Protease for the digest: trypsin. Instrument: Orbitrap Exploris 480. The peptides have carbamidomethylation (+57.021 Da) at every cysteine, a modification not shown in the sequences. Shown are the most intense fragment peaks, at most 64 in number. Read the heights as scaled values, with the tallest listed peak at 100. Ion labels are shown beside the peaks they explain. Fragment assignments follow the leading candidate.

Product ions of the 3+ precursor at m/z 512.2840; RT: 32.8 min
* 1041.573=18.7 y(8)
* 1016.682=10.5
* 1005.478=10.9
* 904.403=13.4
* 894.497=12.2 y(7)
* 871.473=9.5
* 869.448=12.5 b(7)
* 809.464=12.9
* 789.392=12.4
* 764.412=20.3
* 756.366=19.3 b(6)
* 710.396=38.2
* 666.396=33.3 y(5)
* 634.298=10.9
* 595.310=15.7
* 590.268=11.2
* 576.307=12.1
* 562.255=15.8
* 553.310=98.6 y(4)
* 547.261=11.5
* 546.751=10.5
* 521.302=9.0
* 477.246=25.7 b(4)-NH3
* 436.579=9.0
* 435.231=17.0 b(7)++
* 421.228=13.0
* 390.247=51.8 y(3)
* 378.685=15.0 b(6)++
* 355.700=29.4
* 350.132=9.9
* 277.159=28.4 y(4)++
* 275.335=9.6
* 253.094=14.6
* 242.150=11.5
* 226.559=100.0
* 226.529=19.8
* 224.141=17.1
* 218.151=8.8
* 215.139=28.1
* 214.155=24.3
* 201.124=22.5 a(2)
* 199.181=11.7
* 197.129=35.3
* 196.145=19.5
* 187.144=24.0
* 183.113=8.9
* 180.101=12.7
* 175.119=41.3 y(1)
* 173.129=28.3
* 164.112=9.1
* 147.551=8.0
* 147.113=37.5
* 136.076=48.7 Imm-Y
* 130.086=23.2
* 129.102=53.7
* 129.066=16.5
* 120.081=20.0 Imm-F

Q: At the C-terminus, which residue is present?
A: That is arginine (R).

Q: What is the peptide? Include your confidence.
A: LDHKFDLLYSKR
Confidence in the match: confident

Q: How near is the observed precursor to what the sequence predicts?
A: -0.1 ppm, based on a calculated m/z of 512.2841.

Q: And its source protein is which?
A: Tubulin alpha chain (DAEQUDRAFT_722701, A0A165SVD7, Daedalea quercina), residues 390 to 401; the same sequence is also encoded elsewhere (other genes: 3).